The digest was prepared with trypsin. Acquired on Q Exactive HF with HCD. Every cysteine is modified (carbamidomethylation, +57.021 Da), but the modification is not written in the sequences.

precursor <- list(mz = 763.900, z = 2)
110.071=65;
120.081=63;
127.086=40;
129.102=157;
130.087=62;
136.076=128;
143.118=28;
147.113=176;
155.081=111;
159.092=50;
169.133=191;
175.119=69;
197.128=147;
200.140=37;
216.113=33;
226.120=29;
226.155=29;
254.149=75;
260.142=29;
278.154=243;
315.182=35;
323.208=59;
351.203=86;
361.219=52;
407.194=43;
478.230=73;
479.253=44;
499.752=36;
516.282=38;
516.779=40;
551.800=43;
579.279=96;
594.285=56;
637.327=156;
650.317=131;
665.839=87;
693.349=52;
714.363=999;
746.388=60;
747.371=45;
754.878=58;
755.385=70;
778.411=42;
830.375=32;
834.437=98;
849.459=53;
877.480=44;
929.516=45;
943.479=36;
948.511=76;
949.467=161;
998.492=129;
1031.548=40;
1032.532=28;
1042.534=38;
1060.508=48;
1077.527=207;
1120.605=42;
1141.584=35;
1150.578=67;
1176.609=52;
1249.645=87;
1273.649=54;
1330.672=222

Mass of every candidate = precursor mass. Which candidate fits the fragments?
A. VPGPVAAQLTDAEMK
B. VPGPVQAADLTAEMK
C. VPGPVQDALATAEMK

VPGPVQDALATAEMK, option C. Matched b and y ions by option: 16 for A, 19 for B and 23 for C.

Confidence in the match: confident, 99%
Fragment annotation: 127.086 int. PG-CO, 129.102 y1-H2O, 130.087 y1-NH3, 147.113 y1, 155.081 int. PG, 169.133 a2, 197.128 b2, 226.155 a3, 254.149 b3, 260.142 y2-H2O, 278.154 y2, 323.208 a4, 351.203 b4, 407.194 y3, 478.230 y4, 579.279 y5, 594.285 int. PGPVQD, 637.327 y12++, 650.317 y6, 665.839 y13++, 693.349 b7, 714.363 y14++, 746.388 b8-H2O, 747.371 b8-NH3, 755.385 p-NH3++, 834.437 y8, 877.480 b9, 948.511 b10, 949.467 y9, 1031.548 b11-H2O, 1032.532 b11-NH3, 1060.508 y10-NH3, 1077.527 y10, 1120.605 b12, 1176.609 y11, 1249.645 b13, 1273.649 y12, 1330.672 y13